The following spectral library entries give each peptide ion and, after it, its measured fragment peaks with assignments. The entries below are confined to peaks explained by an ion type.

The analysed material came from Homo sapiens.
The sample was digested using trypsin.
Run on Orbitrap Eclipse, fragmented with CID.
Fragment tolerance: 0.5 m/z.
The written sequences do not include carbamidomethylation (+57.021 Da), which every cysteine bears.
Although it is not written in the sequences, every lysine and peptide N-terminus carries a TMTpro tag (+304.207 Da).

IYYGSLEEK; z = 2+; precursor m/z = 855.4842
390.3 20 a1
418.4 50 b1
451.4 40 y1
580.4 33 y2
709.4 26 y3
744.5 36 b3
801.6 19 b4
822.6 28 y4
823.6 18 y4 iso1
846.6 21 p-18^2+
888.5 14 b5
909.5 14 y5
966.6 50 y6
983.6 12 b6-18
1001.6 17 b6
1129.7 47 y7
1259.7 35 b8
1292.7 100 y8
1293.8 24 y8 iso1
Probability correct: 0.99

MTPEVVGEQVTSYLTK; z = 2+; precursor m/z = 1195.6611
436.3 31 b1
451.3 30 y1
537.3 63 b2
552.4 42 y2
665.5 32 y3
763.4 44 b4
828.5 30 y4
862.4 73 b5
863.4 36 b5 iso1
915.6 42 y5
916.6 27 y5 iso1
961.6 81 b6
962.6 42 b6 iso1
1016.6 58 y6
1017.6 39 y6 iso1
1115.6 31 y7
1147.7 37 b8
1148.7 24 b8 iso1
1243.8 26 y8
1275.6 35 b9
1374.8 54 b10
1375.7 31 b10 iso1
1429.9 100 y10
1430.8 72 y10 iso1
1475.9 27 b11
1528.8 46 y11
1529.9 51 y11 iso1
1838.9 31 b14
1840.0 24 b14 iso1
1854.0 65 y14
1855.1 84 y14 iso1
1955.0 29 y15
1956.1 33 y15 iso1
Probability correct: 0.99